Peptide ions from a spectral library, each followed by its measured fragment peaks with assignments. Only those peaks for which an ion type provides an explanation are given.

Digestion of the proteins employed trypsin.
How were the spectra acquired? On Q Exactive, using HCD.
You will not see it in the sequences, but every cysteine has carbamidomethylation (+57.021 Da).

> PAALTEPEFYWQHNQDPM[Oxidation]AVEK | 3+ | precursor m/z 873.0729
110.072	58	imm H
129.102	75	y1-H2O
141.102	404	a2
147.112	61	y1
159.091	68	imm W
169.097	683	b2
227.102	97	internal-EP
240.134	999	b3
258.144	114	y2-H2O
276.154	123	y2
316.132	50	internal-PM[Oxidation]A
325.222	220	a4
353.218	198	b4
374.169	108	internal-PEF
375.225	93	y3
415.199	57	internal-PM[Oxidation]AV
436.255	82	b5-H2O
446.256	64	y4
452.205	52	internal-WQH
454.267	49	b5
495.194	58	internal-HNQD
565.295	62	b6-H2O
583.306	84	b6
626.351	270	y6-CH4SO
690.349	423	y6
904.895	53	y14²⁺
985.951	105	y16-CH4SO²⁺
986.455	164	y16-CH4SO²⁺+i
1009.445	49	y16-NH3²⁺
1017.956	113	y16²⁺
1018.451	178	y16²⁺+i
1047.471	62	y9
1133.004	50	y18²⁺
1184.531	93	y10
1498.665	51	y12
P(correct): 0.95
Alternative assignments: PAALTEPEFYWQHNQDP[Oxidation]MAVEK (confidence 0.05)

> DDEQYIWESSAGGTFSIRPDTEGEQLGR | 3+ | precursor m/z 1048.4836
136.076	78	imm Y
201.123	68	internal-SI
231.061	157	b2
240.096	94	internal-EQ-H2O
258.108	146	internal-EQ
360.103	213	b3
373.132	65	internal-DEQ
470.149	72	b4-H2O
488.163	288	b4
629.312	66	y11²⁺
634.202	69	b5-NH3
651.223	375	b5
659.340	113	y6
764.310	96	b6
881.941	68	y16²⁺
889.433	210	y8
910.450	222	y17²⁺
945.962	150	y18²⁺
989.483	208	y19²⁺
1032.997	486	y20²⁺
1088.507	70	y21-H2O²⁺
1097.522	534	y21²⁺
1101.515	100	y10
1181.557	80	y22-H2O²⁺
1182.035	120	y22-NH3²⁺
1190.567	999	y22²⁺
1247.110	325	y23²⁺
1328.618	172	y24²⁺
P(correct): 0.99

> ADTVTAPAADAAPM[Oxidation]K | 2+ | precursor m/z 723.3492
187.072	126	b2
270.109	558	b3-H2O
288.119	432	b3
327.204	275	y3-CH4SO
341.185	206	internal-TAPA
355.161	225	internal-PAAD
391.201	999	y3
462.239	210	y4
470.229	141	b5-H2O
497.236	267	internal-PAADAA
533.275	142	y5
541.258	128	b6-H2O
823.430	666	y9-CH4SO
887.431	940	y9
894.474	251	y10-CH4SO
958.475	267	y10
995.518	303	y11-CH4SO
1059.519	379	y11
P(correct): 0.95